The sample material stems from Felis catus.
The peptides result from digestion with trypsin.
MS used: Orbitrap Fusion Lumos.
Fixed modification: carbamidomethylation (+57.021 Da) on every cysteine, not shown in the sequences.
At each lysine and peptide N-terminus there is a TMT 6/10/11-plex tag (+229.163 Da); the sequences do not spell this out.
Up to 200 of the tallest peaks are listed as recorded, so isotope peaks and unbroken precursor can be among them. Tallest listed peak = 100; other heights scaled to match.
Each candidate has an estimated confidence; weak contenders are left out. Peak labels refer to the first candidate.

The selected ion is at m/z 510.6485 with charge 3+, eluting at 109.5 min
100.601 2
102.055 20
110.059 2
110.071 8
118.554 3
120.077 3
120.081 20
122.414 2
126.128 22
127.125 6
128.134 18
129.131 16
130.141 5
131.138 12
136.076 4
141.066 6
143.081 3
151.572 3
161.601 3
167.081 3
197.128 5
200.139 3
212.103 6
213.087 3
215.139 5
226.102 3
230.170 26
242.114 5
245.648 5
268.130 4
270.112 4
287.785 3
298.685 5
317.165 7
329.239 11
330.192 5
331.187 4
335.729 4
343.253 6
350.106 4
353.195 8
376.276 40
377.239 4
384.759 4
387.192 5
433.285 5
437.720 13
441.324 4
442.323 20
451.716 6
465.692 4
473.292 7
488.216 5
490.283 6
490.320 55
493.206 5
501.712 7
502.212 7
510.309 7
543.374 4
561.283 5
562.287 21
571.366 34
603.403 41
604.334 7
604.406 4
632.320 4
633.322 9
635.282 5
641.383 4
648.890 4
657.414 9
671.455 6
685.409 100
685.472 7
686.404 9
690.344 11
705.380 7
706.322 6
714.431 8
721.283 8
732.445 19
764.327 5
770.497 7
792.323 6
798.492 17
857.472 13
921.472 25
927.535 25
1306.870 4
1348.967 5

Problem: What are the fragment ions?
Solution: 376.276 [y1 +K], 490.320 [y2 +N], 603.403 [y3 +L], 732.445 [y4 +E], 329.239 [b1 +V], 442.323 [b2 +L], 571.366 [b3 +E], 685.409 [b4 +N], 798.492 [b5 +I], 927.535 [b6 +E], 473.292 [y2-NH3], 714.431 [y4-H2O], 543.374 [a3], 657.414 [a4], 770.497 [a5], 102.055 [immonium E], 230.170 [tag ion], 126.128 [reporter ion], 127.125 [reporter ion], 128.134 [reporter ion], 129.131 [reporter ion], 130.141 [reporter ion], 131.138 [reporter ion], 604.406 [y3 isotope]

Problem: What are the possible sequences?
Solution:
  VLENIELNK [0.99]

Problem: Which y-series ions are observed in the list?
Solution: y1, y2, y3 and y4.